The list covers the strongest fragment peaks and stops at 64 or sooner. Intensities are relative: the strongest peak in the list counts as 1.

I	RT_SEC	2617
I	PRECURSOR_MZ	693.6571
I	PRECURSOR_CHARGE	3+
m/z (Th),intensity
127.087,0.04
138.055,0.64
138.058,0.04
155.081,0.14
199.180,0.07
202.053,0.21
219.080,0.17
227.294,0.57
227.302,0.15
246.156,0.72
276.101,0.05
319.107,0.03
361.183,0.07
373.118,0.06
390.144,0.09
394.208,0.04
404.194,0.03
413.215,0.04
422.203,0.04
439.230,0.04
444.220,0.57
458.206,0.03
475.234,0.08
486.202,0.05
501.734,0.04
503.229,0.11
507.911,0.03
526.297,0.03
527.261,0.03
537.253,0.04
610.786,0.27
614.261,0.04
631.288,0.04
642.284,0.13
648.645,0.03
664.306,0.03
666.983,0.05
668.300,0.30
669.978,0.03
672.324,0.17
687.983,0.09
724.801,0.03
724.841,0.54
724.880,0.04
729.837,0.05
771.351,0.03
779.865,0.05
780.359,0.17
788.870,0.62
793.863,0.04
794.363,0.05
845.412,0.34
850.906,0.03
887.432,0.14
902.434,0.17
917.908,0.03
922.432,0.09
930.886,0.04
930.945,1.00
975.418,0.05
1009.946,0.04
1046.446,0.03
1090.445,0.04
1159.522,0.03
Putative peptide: AM(+15.99)GNLQIDFADPSRADDAR 99%
Mods: oxidation on M2 | Elemental formula: C85H135N27O32S | Monoisotopic mass: 2077.9487 Da | Precursor mass error: +0.4 ppm | Matched intensity: 73% | From protein: Guanine nucleotide-binding protein G(i) subunit alpha-2 (GNAI2, P04899) | Neutral mass: 2077.949 Da | Residues whose order the peaks leave open: P12-D16, A18-R19
Peak assignments: b2-CH4SO 155.081, b2 219.080, y2 246.156, b3 276.101, M(+15.99)GN internal 319.107, y3 361.183, b4-NH3 373.118, b4 390.144, GNLQ internal 413.215, b5-CH4SO 439.230, y8^2 444.220, a5 475.234, b5-NH3 486.202, y9^2 501.734, b5 503.229, y10^2 537.253, y11^2 610.786, b6-NH3 614.261, b6 631.288, PSRADD internal 642.284, y12^2 668.300, y18^3 669.978, parent-CH4SO^3 672.324, parent-NH3^3 687.983, y13^2 724.841, y14-H2O^2 779.865, y14-NH3^2 780.359, y14^2 788.870, b15-NH3^2 793.863, b15-NH3^2 M+1 794.363, y15^2 845.412, y8 887.432, y16^2 902.434, y17-NH3^2 922.432, y17^2 930.945

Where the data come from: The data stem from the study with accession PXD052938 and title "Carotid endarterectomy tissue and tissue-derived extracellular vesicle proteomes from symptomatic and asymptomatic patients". Sample organism: Homo sapiens. Proteins were proteolysed with trypsin. The measurements used Orbitrap Exploris 480 as the mass spectrometer and HCD for fragmentation.